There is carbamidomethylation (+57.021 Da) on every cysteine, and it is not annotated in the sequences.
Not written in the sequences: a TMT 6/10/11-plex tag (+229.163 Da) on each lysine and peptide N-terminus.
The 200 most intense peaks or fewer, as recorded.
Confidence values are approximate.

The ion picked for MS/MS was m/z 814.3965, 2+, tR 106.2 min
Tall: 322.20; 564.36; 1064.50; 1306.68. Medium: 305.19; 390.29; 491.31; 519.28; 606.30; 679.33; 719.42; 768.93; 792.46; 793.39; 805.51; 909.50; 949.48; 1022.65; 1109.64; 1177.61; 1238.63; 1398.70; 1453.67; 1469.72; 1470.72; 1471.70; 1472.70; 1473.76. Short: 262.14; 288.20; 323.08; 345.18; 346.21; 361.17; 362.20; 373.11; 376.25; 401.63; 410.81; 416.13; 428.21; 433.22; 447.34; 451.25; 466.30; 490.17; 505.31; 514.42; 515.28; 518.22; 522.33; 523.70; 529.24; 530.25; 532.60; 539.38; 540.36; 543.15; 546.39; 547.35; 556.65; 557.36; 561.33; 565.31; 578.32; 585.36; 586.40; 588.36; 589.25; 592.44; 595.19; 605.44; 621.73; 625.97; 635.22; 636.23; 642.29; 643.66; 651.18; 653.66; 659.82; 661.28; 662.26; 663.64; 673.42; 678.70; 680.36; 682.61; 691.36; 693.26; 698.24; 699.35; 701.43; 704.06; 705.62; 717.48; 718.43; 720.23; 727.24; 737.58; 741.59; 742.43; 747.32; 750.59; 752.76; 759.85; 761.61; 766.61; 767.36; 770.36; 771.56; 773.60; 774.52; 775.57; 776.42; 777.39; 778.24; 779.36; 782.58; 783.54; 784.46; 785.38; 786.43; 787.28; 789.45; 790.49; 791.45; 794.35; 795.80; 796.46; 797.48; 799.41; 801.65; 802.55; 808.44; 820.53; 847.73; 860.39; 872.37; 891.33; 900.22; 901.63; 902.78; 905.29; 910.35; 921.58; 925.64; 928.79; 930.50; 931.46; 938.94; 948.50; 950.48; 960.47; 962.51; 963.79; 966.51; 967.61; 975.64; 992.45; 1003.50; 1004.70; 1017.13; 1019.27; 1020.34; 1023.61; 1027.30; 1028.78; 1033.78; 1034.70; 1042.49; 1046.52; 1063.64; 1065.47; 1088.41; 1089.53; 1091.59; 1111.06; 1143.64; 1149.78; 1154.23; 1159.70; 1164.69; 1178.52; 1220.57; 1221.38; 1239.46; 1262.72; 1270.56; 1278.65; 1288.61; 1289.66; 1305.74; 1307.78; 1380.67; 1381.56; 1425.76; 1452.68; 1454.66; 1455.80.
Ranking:
#1 CQ[Deamidated]SLTEDLEFR - 99%
PTMs: deamidation on Q2
Molecular formula: C66[13C]4H111N16[15N]O25S
Precursor error: +1.4 ppm
Explained intensity: 69%
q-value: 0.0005
Neutral mass: 1626.778 Da
Stretches of unproven order: none
Fragment assignments: y2 at 322.20; y4 at 564.36; y5 at 679.33; y7 at 909.50; y8 at 1022.65; y9 at 1109.64; y10 at 1238.63; b1 at 390.29; b2 at 519.28; b3 at 606.30; b4 at 719.42; b5 at 820.53; b6 at 949.48; b7 at 1064.50; b8 at 1177.61; b9 at 1306.68; b10 at 1453.67; y2-NH3 at 305.19; y5-NH3 at 662.26; y6-H2O at 790.49; y9-H2O at 1091.59; b3-H2O at 588.36; b4-H2O at 701.43; b5-H2O at 802.55; b6-H2O at 931.46; b7-H2O at 1046.52; b9-H2O at 1288.61; a1 at 362.20; a2 at 491.31; a4 at 691.36; a5 at 792.46; a9 at 1278.65; p-H2O++ at 805.51; y4 M+1 at 565.31; y5 M+1 at 680.36; b4 M+1 at 720.23; y7 M+1 at 910.35; b6 M+1 at 950.48; y8 M+1 at 1023.61; b7 M+1 at 1065.47; b8 M+1 at 1178.52; y10 M+1 at 1239.46; b9 M+1 at 1307.78; b10 M+1 at 1454.66

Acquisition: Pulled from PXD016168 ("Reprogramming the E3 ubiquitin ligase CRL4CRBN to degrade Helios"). Source species: Homo sapiens. Experimental condition: run type: fraction series; strain: Jurkat; material: cells; health: T-cell acute lymphoblastic leukemia cell line; time: 4 hours; tmt channels: vehicle (DMSO) x3, ALV1 1 µM, ALV2 1 µM; fraction: 24. Protease used: trypsin. Fragmentation was carried out by CID, with Orbitrap Fusion Lumos as the instrument. Low-resolution MS/MS; allow 0.5 m/z on fragment masses.